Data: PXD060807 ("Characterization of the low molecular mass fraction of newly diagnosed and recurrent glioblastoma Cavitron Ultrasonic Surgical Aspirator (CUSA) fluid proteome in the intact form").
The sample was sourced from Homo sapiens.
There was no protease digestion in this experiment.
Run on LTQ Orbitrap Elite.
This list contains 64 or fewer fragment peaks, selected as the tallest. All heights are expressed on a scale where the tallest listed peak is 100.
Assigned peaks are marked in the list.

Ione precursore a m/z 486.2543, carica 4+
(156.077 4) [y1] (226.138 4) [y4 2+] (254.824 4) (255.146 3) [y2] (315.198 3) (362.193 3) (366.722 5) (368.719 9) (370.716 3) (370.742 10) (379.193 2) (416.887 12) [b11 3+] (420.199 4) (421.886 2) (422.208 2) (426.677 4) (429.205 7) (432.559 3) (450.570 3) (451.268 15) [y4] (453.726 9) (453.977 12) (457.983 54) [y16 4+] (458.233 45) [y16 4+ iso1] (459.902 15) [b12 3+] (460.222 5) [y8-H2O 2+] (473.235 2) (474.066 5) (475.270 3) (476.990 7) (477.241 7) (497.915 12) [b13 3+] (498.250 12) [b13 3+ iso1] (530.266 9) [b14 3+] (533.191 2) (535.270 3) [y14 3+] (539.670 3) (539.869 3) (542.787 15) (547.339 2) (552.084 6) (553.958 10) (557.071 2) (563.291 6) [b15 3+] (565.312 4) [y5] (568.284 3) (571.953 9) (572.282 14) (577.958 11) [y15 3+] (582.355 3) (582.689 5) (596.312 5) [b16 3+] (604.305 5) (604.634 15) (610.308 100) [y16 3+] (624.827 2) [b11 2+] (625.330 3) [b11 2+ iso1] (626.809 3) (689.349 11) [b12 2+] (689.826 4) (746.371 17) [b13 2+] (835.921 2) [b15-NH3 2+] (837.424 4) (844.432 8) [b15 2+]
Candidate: LPQKSHGRTQDENPVVH [99%]
Formula: C82H132N28O27; Error: +3.3 ppm; Matched intensity: 62%; From protein: Myelin basic protein (MBP, P02686); Residues: 206-222; Species: Homo sapiens; Precursor neutral mass: 1940.988 Da; Order not shown by the fragments: K4-D11